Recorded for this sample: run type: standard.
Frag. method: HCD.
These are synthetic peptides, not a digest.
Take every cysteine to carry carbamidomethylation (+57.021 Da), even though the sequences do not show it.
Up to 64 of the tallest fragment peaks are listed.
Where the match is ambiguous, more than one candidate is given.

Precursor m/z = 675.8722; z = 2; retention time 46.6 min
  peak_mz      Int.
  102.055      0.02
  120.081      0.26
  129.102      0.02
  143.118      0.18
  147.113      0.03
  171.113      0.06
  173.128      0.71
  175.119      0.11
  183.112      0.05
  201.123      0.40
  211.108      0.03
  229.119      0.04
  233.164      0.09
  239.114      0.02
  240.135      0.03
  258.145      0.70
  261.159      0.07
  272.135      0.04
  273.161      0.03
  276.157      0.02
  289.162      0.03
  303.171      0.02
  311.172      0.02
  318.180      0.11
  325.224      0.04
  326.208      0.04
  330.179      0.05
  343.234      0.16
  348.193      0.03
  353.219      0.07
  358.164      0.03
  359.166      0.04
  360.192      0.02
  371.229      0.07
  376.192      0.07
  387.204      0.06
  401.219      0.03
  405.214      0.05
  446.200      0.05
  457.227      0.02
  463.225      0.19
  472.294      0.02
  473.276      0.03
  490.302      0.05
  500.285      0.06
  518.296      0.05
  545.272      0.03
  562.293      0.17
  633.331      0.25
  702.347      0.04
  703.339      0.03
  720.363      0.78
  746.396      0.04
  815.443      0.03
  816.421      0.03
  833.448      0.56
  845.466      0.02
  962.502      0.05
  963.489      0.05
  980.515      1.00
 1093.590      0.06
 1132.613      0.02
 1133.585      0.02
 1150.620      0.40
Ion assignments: y1 at 175.119, y2 at 289.162, y3 at 376.192, y4 at 463.225, y5 at 562.293, y6 at 633.331, y7 at 720.363, y8 at 833.448, y9 at 980.515, y10 at 1093.590, y11 at 1150.620, b2 at 201.123, b3 at 258.145, b4 at 371.229, b5 at 518.296, y2-NH3 at 272.135, y3-NH3 at 359.166, y4-NH3 at 446.200, y5-NH3 at 545.272, y7-H2O at 702.347, y7-NH3 at 703.339, y8-H2O at 815.443, y8-NH3 at 816.421, y9-H2O at 962.502, y9-NH3 at 963.489, y11-H2O at 1132.613, y11-NH3 at 1133.585, b2-H2O at 183.112, b3-H2O at 240.135, b4-H2O at 353.219, b5-H2O at 500.285, a2 at 173.128, a4 at 343.234, a5 at 490.302, internal-IG-CO at 143.118, internal-IG at 171.113, internal-IF-CO at 233.164, internal-IF at 261.159, internal-GIF at 318.180, internal-FLS-H2O at 330.179, internal-FLS at 348.193, imm(F) at 120.081
Candidate: SIGIFLSAVSSNR, 99%
Explained intensity: 92%
Residues the ladder does not order: S1-I2